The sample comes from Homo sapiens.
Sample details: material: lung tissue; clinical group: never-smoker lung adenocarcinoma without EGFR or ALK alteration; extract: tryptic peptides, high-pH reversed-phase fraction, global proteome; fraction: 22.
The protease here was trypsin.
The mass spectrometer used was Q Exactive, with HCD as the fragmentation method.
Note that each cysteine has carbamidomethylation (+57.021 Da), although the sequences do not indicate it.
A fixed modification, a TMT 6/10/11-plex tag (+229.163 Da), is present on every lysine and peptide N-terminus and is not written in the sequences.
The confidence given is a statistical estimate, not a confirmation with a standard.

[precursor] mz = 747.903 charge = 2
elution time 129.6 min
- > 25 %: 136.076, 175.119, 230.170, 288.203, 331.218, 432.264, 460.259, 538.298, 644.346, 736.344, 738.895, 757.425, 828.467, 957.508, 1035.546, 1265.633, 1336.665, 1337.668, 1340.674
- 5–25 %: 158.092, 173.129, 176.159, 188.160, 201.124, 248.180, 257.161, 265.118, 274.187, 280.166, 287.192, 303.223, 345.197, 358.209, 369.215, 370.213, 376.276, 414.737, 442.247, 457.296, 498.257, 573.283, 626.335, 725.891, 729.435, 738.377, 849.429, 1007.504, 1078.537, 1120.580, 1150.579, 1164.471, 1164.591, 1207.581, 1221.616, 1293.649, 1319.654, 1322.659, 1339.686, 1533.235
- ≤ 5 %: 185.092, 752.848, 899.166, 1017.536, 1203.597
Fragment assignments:
| m/z | ion |
|---|---|
| 175.119 | y1 |
| 274.187 | y2 |
| 538.298 | y4 |
| 738.377 | y6 |
| 1035.546 | y9 |
| 1164.591 | y10 |
| 331.218 | b1 |
| 460.259 | b2 |
| 644.346 | b4 |
| 757.425 | b5 |
| 828.467 | b6 |
| 957.508 | b7 |
| 1120.580 | b8 |
| 1221.616 | b9 |
| 158.092 | y1-NH3 |
| 257.161 | y2-NH3 |
| 358.209 | y3-NH3 |
| 1017.536 | y9-H2O |
| 442.247 | b2-H2O |
| 626.335 | b4-H2O |
| 303.223 | a1 |
| 432.264 | a2 |
| 729.435 | a5 |
| 738.895 | parent-H2O(2+) |
| 173.129 | int. SI-CO |
| 185.092 | int. PS |
| 201.124 | int. SI |
| 265.118 | int. YT |
| 369.215 | int. PSIA |
| 498.257 | int. PSIAE |
| 136.076 | immonium Y |
| 230.170 | tag ion |
Proposed peptide: TEPSIAEYTVR
P(correct): 99%
Modified residues: only the fixed ones | Elemental formula: C63[13C]4H108N15[15N]O22 | Protein match: DnaJ homolog subfamily C member 3 (DNAJC3, Q13217) | Protein positions: 297-307 | Taxon: Homo sapiens | Order not shown by the fragments: P3-S4